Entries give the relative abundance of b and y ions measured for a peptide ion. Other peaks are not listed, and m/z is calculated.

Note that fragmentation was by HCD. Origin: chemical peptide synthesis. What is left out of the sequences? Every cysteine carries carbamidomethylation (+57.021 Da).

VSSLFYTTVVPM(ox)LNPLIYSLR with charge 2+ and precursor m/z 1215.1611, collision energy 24
- [1332.734, 100] "y11"
- [1431.803, 39] "y12"
- [538.298, 13] "y4"
- [998.519, 12] "b9"
- [1097.588, 12] "b10"
- [861.519, 12] "y7"
- [1530.871, 9] "y13"
- [697.356, 7] "b6"
- [975.562, 6] "y8"
- [534.292, 5] "b5"
- [1631.919, 5] "y14"
- [1732.967, 5] "y15"
- [375.235, 4] "y3"
- [899.451, 4] "b8"
- [798.403, 4] "b7"
- [651.382, 3] "y5"
- [716.405, 3] "y12^2"
- [1088.646, 2] "y9"
- [175.119, 2] "y1"
- [387.224, 1] "b4"
- [1896.030, 1] "y16"
- [1235.682, 1] "y10"
- [1165.627, 1] "y20^2"
- [1892.024, 1] "b17"
- [274.140, 1] "b3"
- [187.108, 1] "b2"

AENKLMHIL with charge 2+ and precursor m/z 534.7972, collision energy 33
- [824.408, 100] "b7"
- [132.102, 70] "y1"
- [412.708, 67] "b7^2"
- [687.349, 45] "b6"
- [201.087, 40] "b2"
- [382.245, 33] "y3"
- [245.186, 29] "y2"
- [868.507, 23] "y7"
- [626.369, 23] "y5"
- [556.309, 18] "b5"
- [513.285, 16] "y4"
- [754.464, 15] "y6"
- [434.757, 15] "y7^2"
- [315.130, 7] "b3"

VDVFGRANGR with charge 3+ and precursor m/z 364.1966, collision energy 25
- [496.257, 100] "y9^2"
- [438.744, 68] "y8^2"
- [389.209, 30] "y7^2"
- [215.103, 11] "b2"
- [315.675, 8] "y6^2"
- [175.119, 5] "y1"
- [232.140, 3] "y2"
- [417.220, 2] "y4"
- [430.225, 2] "b8^2"
- [346.183, 1] "y3"
- [314.171, 1] "b3"